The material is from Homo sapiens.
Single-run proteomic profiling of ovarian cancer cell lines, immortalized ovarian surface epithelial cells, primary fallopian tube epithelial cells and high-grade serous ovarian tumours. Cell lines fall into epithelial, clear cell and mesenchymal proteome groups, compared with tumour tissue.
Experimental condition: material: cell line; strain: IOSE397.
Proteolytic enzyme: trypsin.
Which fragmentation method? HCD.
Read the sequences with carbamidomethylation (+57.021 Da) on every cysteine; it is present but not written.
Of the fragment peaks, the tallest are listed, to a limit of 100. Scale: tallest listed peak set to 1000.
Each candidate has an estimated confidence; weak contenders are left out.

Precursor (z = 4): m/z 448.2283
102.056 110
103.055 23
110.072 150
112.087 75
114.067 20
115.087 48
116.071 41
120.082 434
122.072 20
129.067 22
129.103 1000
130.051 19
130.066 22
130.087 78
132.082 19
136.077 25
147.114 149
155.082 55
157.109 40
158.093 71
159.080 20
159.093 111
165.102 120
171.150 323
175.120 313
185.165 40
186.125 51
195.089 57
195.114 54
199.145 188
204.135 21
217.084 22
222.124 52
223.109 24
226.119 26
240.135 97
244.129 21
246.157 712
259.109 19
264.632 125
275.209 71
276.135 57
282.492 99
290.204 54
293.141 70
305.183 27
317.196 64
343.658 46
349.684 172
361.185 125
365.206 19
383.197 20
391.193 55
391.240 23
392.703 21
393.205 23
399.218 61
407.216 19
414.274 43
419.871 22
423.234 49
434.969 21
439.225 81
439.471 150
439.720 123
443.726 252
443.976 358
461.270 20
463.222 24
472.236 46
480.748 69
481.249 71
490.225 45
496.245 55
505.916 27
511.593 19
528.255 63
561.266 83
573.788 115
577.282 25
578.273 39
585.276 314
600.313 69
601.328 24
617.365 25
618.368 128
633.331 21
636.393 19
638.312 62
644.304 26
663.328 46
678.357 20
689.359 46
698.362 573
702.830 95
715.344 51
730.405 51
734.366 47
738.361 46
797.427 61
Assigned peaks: a1 (102.056); imm R-NH3 (112.087); y1-H2O (157.109); y1-NH3 (158.093); imm W (159.093); y1 (175.120); b2-H2O (240.135); y2 (246.157); y7+++ (282.492); y3 (361.185); y7++ (423.234); prec-H2O++++ (443.726); prec-NH3++++ (443.976); y8-NH3++ (472.236); y8++ (480.748); y8++ isotope (481.249); y4 (490.225); y12+++ (511.593); y5 (561.266); y9++ (573.788); y10++ (638.312); y6 (689.359); y11++ (702.830)
Sequence: EKKEEWDRKAEDAR - 0.99
Modified residues: none; Share of listed intensity explained: 33%; From protein: FACT complex subunit SSRP1 (SSRP1, Q08945); Residues: 591-604; Neutral mass: 1788.884 Da